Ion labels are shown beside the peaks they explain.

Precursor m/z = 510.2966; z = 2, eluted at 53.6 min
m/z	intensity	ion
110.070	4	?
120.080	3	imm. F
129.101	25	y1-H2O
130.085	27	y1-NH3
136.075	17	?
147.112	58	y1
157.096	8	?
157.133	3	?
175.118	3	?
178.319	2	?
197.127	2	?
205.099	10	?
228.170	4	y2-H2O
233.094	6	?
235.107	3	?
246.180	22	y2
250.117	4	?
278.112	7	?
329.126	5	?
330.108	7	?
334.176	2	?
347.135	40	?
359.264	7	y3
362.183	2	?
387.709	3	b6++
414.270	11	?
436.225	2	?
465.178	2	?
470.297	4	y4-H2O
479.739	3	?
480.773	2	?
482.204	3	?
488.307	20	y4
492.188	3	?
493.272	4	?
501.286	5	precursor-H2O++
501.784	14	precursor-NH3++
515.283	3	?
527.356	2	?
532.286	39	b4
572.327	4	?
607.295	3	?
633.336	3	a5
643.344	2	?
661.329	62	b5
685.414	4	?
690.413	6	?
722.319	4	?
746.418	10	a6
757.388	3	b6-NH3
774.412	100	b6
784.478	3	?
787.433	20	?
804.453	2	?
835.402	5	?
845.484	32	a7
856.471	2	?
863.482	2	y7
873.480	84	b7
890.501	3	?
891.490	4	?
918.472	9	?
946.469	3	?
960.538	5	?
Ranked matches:
1. RLFDELVK, 99%
Mods: none; Formula: C47H78N12O13; Bond coverage: 5 of 7; Observed mass: 1018.579 Da; Stretches of unproven order: L2-D4

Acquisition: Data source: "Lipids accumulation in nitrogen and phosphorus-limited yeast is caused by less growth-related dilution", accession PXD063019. The study's record names Yarrowia lipolytica and Rhodotorula toruloides. Conditions of this sample: strain: IFO0880; material: cells; method: label-free data-dependent acquisition, Orbitrap Fusion Lumos. Digest: trypsin. Precursor fragmentation: HCD.